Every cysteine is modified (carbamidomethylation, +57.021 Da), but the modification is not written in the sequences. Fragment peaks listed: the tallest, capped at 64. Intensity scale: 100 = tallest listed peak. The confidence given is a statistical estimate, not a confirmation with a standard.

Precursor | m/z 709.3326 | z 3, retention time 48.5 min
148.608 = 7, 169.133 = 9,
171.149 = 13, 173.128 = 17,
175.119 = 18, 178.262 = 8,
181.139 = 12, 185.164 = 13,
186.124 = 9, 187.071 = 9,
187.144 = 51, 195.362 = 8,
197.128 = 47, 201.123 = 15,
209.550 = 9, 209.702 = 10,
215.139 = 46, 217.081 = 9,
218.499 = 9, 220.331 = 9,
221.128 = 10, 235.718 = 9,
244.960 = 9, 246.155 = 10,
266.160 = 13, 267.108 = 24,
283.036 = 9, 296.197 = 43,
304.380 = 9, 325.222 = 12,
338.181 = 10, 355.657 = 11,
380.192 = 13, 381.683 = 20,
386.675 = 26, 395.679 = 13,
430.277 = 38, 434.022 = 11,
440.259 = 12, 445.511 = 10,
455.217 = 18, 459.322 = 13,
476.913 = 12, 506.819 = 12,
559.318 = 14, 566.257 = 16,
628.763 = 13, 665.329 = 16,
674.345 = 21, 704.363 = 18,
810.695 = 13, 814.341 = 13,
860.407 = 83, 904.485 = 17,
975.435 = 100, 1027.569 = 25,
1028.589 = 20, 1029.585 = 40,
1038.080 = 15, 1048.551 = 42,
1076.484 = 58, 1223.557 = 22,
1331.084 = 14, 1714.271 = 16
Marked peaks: y(1) (175.119) | y(2) (246.155) | y(4) (430.277) | y(5) (559.318) | y(6) (674.345) | y(8) (860.407) | y(9) (975.435) | y(10) (1076.484) | y(11) (1223.557) | b(2) (266.160) | b(6)++ (395.679) | b(6)-H2O++ (386.675)
Candidate: HKEM(+15.99)TFIFTDGEDEALAR
Chance of being right: 0.99
Modified residues: oxidation on M4
Elemental formula: C92H140N24O32S
Calculated monoisotopic mass: 2124.9786 Da
Precursor error: -1.2 ppm
Explained intensity: 33%
Protein match: Beta-1,3-N-acetylglucosaminyltransferase lunatic fringe (LFNG, Q8NES3)
Residues: 141-158
Protein's organism: Homo sapiens
Precursor neutral mass: 2124.976 Da

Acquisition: This sample is of Homo sapiens origin. Sample conditions: strain: MDA-MB-231; material: conditioned medium (secretome); method: SILAC, Q Exactive. Protease: trypsin. Fragmentation was carried out by HCD.